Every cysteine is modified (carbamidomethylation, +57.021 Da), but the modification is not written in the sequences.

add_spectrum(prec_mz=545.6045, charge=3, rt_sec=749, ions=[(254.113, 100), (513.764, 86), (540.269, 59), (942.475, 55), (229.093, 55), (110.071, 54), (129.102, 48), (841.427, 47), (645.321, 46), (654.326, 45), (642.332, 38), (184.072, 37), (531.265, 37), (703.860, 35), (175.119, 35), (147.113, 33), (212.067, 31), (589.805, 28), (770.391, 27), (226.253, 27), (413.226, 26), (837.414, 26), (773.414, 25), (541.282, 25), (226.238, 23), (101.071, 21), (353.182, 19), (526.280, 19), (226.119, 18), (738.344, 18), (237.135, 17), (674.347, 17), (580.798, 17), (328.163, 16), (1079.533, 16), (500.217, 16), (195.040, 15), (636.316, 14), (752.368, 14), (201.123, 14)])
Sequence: NNVEVHTAQTQTHR (confidence 0.99)
Calculated monoisotopic mass: 1633.7921 Da
Precursor error: -0.2 ppm
Explained intensity: 56%
Bonds covered: 11 of 13
Neutral mass: 1633.792 Da
Cleavage: one end was not made by the enzyme
Explained peaks: 101.071 imm(Q), 110.071 imm(H), 175.119 y1, 212.067 b2-NH3, 229.093 b2, 237.135 internal VH, 328.163 b3, 413.226 y3, 531.265 y9-H2O++, 540.269 y9++, 541.282 y4, 580.798 y10-H2O++, 589.805 y10++, 642.332 y5, 645.321 y11-H2O++, 654.326 y11++, 703.860 y12++, 770.391 y6, 841.427 y7, 942.475 y8, 1079.533 y9

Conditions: Sampled organism(s): Homo sapiens. Proteins were digested with trypsin. The instrument was Orbitrap Exploris 480, and the fragmentation method was HCD.